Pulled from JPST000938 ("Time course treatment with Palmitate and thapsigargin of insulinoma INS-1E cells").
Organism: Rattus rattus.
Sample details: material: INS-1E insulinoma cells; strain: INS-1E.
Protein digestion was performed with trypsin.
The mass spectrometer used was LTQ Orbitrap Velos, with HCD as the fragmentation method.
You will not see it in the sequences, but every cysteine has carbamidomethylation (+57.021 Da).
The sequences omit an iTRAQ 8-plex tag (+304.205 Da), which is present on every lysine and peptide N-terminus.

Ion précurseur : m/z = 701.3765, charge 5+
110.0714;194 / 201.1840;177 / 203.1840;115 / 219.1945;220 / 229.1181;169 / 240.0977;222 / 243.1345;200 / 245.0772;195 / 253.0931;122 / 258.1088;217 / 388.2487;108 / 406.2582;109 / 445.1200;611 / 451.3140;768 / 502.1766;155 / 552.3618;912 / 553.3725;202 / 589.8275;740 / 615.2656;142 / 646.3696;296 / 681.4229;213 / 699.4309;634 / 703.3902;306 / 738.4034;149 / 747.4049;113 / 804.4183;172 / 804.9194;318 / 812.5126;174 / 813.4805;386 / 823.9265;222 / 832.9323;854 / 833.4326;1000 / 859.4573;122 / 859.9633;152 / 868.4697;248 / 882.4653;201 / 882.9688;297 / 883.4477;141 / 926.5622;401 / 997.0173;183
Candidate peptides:
* TFFILHDINSDGVLDEQELEALFTK [99%]
Error: -0.9 ppm
Share of listed intensity explained: 82%
Protein: Nucleobindin-1 (Nucb1, Q63083)
Location: 246-270
Stretches of unproven order: F2-I4, H6-D7, S10-D11, L14-A21
Assigned peaks:
- 833.4326: b12++ M+1
- 552.3618: y2
- 832.9323: b12++
- 451.3140: y1
- 589.8275: b7++
- 699.4309: y3
- 926.5622: b5
- 813.4805: b4
- 804.9194: y11-H2O++
- 703.3902: b9++
- 882.9688: b13++ M+1
- 646.3696: b8++
- 823.9265: b12-H2O++
- 240.0977: int(EQ-H2O)
- 258.1088: int(EQ)
- 681.4229: y3-H2O
- 553.3725: y2 M+1
- 882.4653: b13++
- 243.1345: int(EL)
- 245.0772: int(DE)
- 110.0714: imm(H)
- 997.0173: y15-H2O++
- 812.5126: y4
- 804.4183: b11++
- 229.1181: int(DI)
- 502.1766: int(DEQE)
- 253.0931: int(HD)
- 747.4049: y10-H2O++
- 406.2582: b1